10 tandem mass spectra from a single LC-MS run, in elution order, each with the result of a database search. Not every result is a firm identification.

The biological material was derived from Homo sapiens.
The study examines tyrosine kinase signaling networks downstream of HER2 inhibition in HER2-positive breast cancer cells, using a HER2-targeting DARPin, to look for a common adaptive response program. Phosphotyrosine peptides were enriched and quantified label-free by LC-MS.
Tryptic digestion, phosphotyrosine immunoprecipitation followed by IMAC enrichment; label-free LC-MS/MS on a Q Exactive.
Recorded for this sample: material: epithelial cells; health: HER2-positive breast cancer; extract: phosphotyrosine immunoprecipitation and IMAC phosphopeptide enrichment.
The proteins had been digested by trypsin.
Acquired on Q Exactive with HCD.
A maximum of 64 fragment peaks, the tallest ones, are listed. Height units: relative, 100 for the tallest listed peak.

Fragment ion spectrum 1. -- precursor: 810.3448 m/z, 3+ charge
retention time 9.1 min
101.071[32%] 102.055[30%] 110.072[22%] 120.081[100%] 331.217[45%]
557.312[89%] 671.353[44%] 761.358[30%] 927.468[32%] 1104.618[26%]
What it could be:
1. (tmt)-TPENQQFPDNESEEY(ph)HR, probability 70%
2. (tmt)-TPENQQFPDNES(ph)EEYHR, probability 20%
Fragment ions under the best match:
331.217	b1+
557.312	b3+
671.353	b4+
927.468	b6+
101.071	immonium Q
102.055	immonium E
110.072	immonium H
120.081	immonium F

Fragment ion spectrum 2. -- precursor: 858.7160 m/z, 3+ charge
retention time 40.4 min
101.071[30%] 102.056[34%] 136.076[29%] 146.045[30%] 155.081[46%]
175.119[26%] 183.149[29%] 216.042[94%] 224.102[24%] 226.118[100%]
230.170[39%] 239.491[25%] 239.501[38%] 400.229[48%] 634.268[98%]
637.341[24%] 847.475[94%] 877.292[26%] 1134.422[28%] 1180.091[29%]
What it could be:
1. (tmt)-DC(cam)EY(ph)QQISPGAAPLPAS(ph)PGAR, probability 85%
2. something else, probability 15%
Formula: C101[13C]4H167N28[15N]O40P2S | Precursor mass error: +1.4 ppm
Fragment ions:
175.119	y1+
400.229	y4+
634.268	b3+
877.292	b4+
637.341	y7-H3PO4+
847.475	y9-H3PO4+
226.118	int. PGA
101.071	immonium Q
102.056	immonium E
136.076	immonium Y
216.042	immonium Y(ph)
230.170	tag ion

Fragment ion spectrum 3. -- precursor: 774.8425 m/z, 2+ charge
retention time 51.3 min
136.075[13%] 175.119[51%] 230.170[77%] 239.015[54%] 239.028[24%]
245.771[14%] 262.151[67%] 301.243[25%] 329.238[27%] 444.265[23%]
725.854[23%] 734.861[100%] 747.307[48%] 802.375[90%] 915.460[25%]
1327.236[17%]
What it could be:
1. (tmt)-VDNEDIY(ph)ESR, probability 98%
Formula: C59[13C]4H99N15[15N]O27P | Precursor mass error: -0.2 ppm
Fragment ions:
175.119	y1+
262.151	y2+
747.307	y5+
329.238	b1+
444.265	b2+
802.375	b5+
915.460	b6+
301.243	a1+
725.854	parent-H3PO4++
136.075	immonium Y
230.170	tag ion

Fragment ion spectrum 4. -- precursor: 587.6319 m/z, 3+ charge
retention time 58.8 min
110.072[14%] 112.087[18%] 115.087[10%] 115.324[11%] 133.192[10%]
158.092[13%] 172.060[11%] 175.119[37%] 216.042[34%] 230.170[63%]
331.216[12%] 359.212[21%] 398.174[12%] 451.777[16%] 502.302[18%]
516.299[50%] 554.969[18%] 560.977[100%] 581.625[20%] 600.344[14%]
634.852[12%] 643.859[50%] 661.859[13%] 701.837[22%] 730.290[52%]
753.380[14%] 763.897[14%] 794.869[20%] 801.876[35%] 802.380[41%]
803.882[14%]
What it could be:
1. (tmt)-EWK(tmt)EPASY(ph)GR, probability 80%
2. (tmt)-EWK(tmt)EPAS(ph)YGR, probability 20%
Fragment ions under the best match:
175.119	y1+
730.290	y6+
701.837	y9++
359.212	b1+
451.777	b3++
516.299	b4++
600.344	b6++
643.859	b7++
158.092	y1-NH3+
634.852	b7-H2O++
331.216	a1+
554.969	parent-H3PO4+++
581.625	parent-H2O+++
112.087	immonium R-NH3
216.042	immonium Y(ph)
230.170	tag ion

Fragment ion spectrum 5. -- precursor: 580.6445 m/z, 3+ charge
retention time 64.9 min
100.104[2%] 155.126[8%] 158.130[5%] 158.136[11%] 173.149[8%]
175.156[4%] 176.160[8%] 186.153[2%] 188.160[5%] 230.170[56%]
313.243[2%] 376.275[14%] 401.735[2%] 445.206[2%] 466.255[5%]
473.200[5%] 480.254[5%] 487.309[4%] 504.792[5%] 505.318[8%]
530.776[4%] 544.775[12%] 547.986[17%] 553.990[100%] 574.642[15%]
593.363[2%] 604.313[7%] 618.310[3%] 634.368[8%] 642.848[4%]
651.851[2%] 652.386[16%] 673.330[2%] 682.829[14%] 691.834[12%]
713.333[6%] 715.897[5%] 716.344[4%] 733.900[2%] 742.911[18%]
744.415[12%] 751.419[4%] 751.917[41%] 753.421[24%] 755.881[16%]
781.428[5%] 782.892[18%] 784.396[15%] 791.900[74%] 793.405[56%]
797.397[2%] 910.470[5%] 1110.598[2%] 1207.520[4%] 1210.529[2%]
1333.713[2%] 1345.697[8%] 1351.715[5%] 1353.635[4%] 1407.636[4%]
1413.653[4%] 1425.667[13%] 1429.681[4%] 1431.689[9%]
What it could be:
1. (tmt)-Y(ph)K(tmt)EEFEK(tmt), probability 99%
Formula: C69[13C]12H126N12[15N]3O24P | Precursor mass error: -2.0 ppm
Fragment ions:
376.275	y1+
505.318	y2+
652.386	y3+
781.428	y4+
910.470	y5+
634.368	y6++
473.200	b1+
480.254	b3++
544.775	b4++
618.310	b5++
682.829	b6++
487.309	y2-H2O+
445.206	a1+
547.986	parent-H3PO4+++
574.642	parent-H2O+++
230.170	tag ion

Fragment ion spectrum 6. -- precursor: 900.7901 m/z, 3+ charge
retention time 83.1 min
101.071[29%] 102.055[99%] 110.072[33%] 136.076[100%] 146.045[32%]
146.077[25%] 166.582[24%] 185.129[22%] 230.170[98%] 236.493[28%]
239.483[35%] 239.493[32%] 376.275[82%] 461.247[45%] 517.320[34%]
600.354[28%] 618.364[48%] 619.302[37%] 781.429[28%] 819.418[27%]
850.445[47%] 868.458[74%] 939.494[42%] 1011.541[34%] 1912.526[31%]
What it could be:
1. (tmt)-SLSTYSAAALQSDLEDSLY(ph)K(tmt), probability 90%
Formula: C110[13C]8H189N24[15N]2O43P | Precursor mass error: +5.0 ppm
Fragment ions:
376.275	y1+
619.302	y2+
819.418	y4+
517.320	b3+
618.364	b4+
781.429	b5+
868.458	b6+
939.494	b7+
600.354	b4-H2O+
850.445	b6-H2O+
185.129	int. AL
101.071	immonium Q
102.055	immonium E
136.076	immonium Y
230.170	tag ion

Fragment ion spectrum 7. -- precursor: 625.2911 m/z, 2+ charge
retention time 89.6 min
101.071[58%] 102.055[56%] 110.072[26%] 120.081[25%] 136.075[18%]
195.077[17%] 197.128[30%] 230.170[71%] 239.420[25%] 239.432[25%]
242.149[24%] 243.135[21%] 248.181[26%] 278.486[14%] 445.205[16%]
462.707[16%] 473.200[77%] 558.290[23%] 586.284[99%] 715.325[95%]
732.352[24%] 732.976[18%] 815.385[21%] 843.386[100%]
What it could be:
1. (tmt)-Y(ph)LEQM(ox)QI, probability 99%
Formula: C49[13C]4H86N10[15N]O19PS | Precursor mass error: +1.0 ppm
Fragment ions:
473.200	b1+
586.284	b2+
715.325	b3+
843.386	b4+
242.149	y2-H2O+
243.135	y2-NH3+
445.205	a1+
558.290	a2+
815.385	a4+
101.071	immonium Q
102.055	immonium E
136.075	immonium Y
230.170	tag ion

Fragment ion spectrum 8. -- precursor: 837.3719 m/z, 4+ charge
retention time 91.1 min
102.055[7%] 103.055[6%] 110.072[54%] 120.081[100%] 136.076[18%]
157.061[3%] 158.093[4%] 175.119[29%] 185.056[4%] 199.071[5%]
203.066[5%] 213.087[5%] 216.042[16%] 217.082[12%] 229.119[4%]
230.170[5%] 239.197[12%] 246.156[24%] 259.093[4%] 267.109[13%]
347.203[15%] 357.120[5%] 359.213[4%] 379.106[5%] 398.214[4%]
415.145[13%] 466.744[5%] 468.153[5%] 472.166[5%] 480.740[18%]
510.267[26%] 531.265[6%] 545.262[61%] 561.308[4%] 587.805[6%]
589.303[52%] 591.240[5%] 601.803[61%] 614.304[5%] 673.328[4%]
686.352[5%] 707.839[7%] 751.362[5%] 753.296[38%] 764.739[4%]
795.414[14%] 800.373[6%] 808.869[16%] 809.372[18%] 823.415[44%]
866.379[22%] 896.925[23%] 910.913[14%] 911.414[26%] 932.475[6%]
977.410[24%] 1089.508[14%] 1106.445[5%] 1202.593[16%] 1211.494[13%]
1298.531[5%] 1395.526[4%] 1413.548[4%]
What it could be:
1. (tmt)-ETEPHHELPDSDGFLDSSEEIY(ph)YTAR, probability 95%
Formula: C140[13C]4H210N34[15N]O55P | Precursor mass error: +0.9 ppm
Fragment ions:
175.119	y1+
246.156	y2+
347.203	y3+
510.267	y4+
753.296	y5+
866.379	y6+
1211.494	y9+
1298.531	y10+
1413.548	y11+
359.213	b1+
589.303	b3+
686.352	b4+
823.415	b5+
480.740	b6++
1089.508	b7+
545.262	b7++
1202.593	b8+
601.803	b8++
707.839	b10++
751.362	b11++
808.869	b12++
910.913	b14++
158.093	y1-NH3+
977.410	y7-H2O+
1106.445	y8-H2O+
561.308	a3+
795.414	a5+
185.056	int. DS-H2O
199.071	int. SE-H2O
203.066	int. DS
213.087	int. PD
217.082	int. SE
229.119	int. LD
259.093	int. EE
267.109	int. HE
357.120	int. IY(ph)
415.145	int. PDSD
472.166	int. PDSDG
614.304	int. PHHEL
102.055	immonium E
110.072	immonium H
120.081	immonium F
136.076	immonium Y
216.042	immonium Y(ph)
230.170	tag ion
809.372	b12++ 13C
911.414	b14++ 13C

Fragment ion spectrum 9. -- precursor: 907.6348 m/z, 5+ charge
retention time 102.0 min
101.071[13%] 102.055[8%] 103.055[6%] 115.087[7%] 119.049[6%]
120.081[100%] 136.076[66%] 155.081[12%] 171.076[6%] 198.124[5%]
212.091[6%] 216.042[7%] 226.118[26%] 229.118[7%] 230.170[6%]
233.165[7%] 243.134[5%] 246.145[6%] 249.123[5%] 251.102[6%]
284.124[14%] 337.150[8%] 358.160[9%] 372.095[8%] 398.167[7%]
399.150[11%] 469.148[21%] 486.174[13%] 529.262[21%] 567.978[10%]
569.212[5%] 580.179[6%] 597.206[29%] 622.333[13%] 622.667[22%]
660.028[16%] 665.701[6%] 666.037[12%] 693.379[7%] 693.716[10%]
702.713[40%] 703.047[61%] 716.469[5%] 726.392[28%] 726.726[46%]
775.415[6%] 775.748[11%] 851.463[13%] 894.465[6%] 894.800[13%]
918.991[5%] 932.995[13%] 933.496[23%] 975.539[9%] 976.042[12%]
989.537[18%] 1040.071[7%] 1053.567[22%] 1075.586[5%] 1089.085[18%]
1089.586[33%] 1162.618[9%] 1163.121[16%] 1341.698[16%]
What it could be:
1. (tmt)-K(tmt)EPEERPTFEYLQAFLEDY(ph)FTSTEPQYQPGENL, probability 45%
2. (tmt)-K(tmt)EPEERPTFEYLQAFLEDYFTSTEPQY(ph)QPGENL, probability 40%
3. something else, probability 15%
Fragment ions under the best match:
246.145	y2+
529.262	y5+
716.469	b2+
851.463	b10++
567.978	b10+++
932.995	b11++
622.333	b11+++
989.537	b12++
660.028	b12+++
1053.567	b13++
702.713	b13+++
1089.085	b14++
726.392	b14+++
1162.618	b15++
775.415	b15+++
894.465	b18+++
229.118	y2-NH3+
358.160	y3-NH3+
155.081	int. PG
198.124	int. PQ-CO
226.118	int. PQ
243.134	int. LE
249.123	int. TF
284.124	int. PGE
398.167	int. PGEN
101.071	immonium Q
102.055	immonium E
120.081	immonium F
136.076	immonium Y
216.042	immonium Y(ph)
230.170	tag ion
622.667	b11+++ 13C
703.047	b13+++ 13C
726.726	b14+++ 13C
775.748	b15+++ 13C
894.800	b18+++ 13C
933.496	b11++ 13C
1089.586	b14++ 13C
1163.121	b15++ 13C

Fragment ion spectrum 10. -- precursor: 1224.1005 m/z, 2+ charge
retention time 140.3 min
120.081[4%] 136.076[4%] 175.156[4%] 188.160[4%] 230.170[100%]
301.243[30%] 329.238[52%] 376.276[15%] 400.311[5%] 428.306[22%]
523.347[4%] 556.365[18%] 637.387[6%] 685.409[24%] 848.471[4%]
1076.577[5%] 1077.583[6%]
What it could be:
1. (tmt)-VVQEYIDAFSDY(ph)ANFK(tmt), probability 80%
2. (tmt)-VVQEYIDAFS(ph)DYANFK(tmt), probability 20%
Fragment ions under the best match:
376.276	y1+
523.347	y2+
637.387	y3+
329.238	b1+
428.306	b2+
556.365	b3+
685.409	b4+
848.471	b5+
1076.577	b7+
301.243	a1+
400.311	a2+
120.081	immonium F
136.076	immonium Y
230.170	tag ion
1077.583	b7+ 13C